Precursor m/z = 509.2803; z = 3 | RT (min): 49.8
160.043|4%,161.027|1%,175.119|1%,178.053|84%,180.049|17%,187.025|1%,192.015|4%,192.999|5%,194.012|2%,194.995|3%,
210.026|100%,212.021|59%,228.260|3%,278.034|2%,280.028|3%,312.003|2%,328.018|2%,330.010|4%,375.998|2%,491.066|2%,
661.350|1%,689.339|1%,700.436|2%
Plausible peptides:
- (cam)-RPSQYHDIAILR: 30%
Precursor neutral mass: 1524.819 Da
Annotation:
160.043|4% n/a,161.027|1% n/a,175.119|1% y1,178.053|84% n/a,180.049|17% n/a,187.025|1% n/a,192.015|4% n/a,192.999|5% n/a,194.012|2% n/a,194.995|3% n/a,
210.026|100% n/a,212.021|59% n/a,228.260|3% n/a,278.034|2% n/a,280.028|3% n/a,312.003|2% n/a,328.018|2% n/a,330.010|4% n/a,375.998|2% n/a,491.066|2% n/a,
661.350|1% n/a,689.339|1% b5,700.436|2% y6

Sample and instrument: Material from Temnothorax nylanderi was analysed. Digestion enzyme: trypsin. Spectra from Q Exactive HF, fragmentation method HCD.